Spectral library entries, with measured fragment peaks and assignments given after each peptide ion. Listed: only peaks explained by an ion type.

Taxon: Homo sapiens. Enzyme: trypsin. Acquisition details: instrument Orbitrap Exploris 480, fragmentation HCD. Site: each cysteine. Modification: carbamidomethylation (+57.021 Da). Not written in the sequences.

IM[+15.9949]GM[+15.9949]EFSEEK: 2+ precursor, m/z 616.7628
129.102 = 19 "y1-H2O"
130.086 = 13 "y1-NH3"
147.113 = 26 "y1"
177.069 = 3 "int(M[+15.9949]G-CO)"
197.129 = 40 "b2-CH4SO"
205.064 = 12 "int(M[+15.9949]G)"
254.150 = 3 "b3-CH4SO"
258.145 = 22 "y2-H2O"
261.127 = 43 "b2"
276.155 = 28 "y2"
277.085 = 3 "int(M[+15.9949]E)"
318.148 = 11 "b3"
334.106 = 7 "int(GM[+15.9949]E)"
352.099 = 6 "int(M[+15.9949]GM[+15.9949])"
387.189 = 9 "y3-H2O"
405.197 = 9 "y3"
458.191 = 4 "y7^2"
465.185 = 5 "b4"
474.218 = 4 "y4-H2O"
481.142 = 4 "int(M[+15.9949]GM[+15.9949]E)"
492.230 = 37 "y4"
528.221 = 40 "y9-CH4SO^2"
551.710 = 3 "y9-NH3^2"
560.220 = 19 "y9^2"
584.763 = 28 "parent-CH4SO^2"
594.232 = 3 "b5"
639.298 = 28 "y5"
750.335 = 8 "y6-H2O"
768.340 = 30 "y6"
851.373 = 8 "y7-CH4SO"
893.370 = 4 "b8-CH4SO"
908.399 = 100 "y8-CH4SO"
915.372 = 10 "y7"
954.384 = 5 "y8-H2O"
955.364 = 3 "y8-NH3"
972.397 = 97 "y8"
1055.434 = 39 "y9-CH4SO"
1119.432 = 24 "y9"
Reliability: very high

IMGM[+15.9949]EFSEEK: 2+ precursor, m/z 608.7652
129.102 = 7 "y1-H2O"
130.087 = 4 "y1-NH3"
147.113 = 9 "y1"
189.070 = 3 "int(MG)"
205.065 = 5 "int(GM[+15.9949])"
217.137 = 100 "a2"
245.132 = 14 "b2"
258.146 = 9 "y2-H2O"
276.155 = 11 "y2"
302.154 = 6 "b3"
334.107 = 7 "int(GM[+15.9949]E)"
387.189 = 4 "y3-H2O"
405.199 = 4 "y3"
454.705 = 6 "y8-CH4SO^2"
486.704 = 3 "y8^2"
492.229 = 19 "y4"
520.225 = 5 "y9-CH4SO^2"
552.221 = 8 "y9^2"
639.299 = 18 "y5"
750.333 = 4 "y6-H2O"
768.341 = 21 "y6"
851.378 = 4 "y7-CH4SO"
908.397 = 76 "y8-CH4SO"
915.385 = 5 "y7"
954.390 = 5 "y8-H2O"
972.398 = 80 "y8"
1039.440 = 29 "y9-CH4SO"
1103.438 = 35 "y9"
Reliability: very high